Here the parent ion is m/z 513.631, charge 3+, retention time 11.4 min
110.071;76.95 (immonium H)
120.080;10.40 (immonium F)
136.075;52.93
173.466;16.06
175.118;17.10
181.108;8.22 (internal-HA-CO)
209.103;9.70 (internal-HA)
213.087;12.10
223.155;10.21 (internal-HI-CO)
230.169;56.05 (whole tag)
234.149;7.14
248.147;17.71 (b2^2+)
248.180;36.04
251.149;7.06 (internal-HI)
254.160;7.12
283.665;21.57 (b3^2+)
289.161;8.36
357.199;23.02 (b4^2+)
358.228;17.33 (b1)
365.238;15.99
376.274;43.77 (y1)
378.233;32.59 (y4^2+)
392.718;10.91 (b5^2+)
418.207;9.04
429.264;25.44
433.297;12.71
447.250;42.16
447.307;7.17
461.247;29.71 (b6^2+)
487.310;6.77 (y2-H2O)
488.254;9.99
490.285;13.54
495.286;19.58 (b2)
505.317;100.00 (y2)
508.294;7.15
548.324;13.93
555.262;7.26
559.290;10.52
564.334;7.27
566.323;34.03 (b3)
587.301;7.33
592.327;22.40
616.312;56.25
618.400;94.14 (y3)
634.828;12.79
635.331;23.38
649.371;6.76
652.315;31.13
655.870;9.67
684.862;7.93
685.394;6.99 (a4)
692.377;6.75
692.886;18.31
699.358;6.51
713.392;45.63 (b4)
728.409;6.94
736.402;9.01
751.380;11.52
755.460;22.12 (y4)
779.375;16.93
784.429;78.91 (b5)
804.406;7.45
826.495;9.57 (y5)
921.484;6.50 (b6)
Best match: [TMT6plex]-QHAFAHIEK[TMT6plex] [almost certain, 99%]
PTMs: a TMT 6/10/11-plex tag on the N-terminus and a TMT 6/10/11-plex tag on K9
Backbone bonds with an ion: 8 of 8
Protein match: Elongation factor 3 (CTHT_0030910, G0S468)
Residues: 757-765
Order not shown by the fragments: none

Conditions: Source organism: Thermochaetoides thermophila. Conditions of this sample: strain: CGMCC 3.17990; material: mycelium; medium: CCM medium; time: 3 days growth; temperature: 30, 50 and 55 °C mixed in one TMT set; fraction: 7. The enzyme used for digestion was trypsin. Setup: Q Exactive Plus, HCD.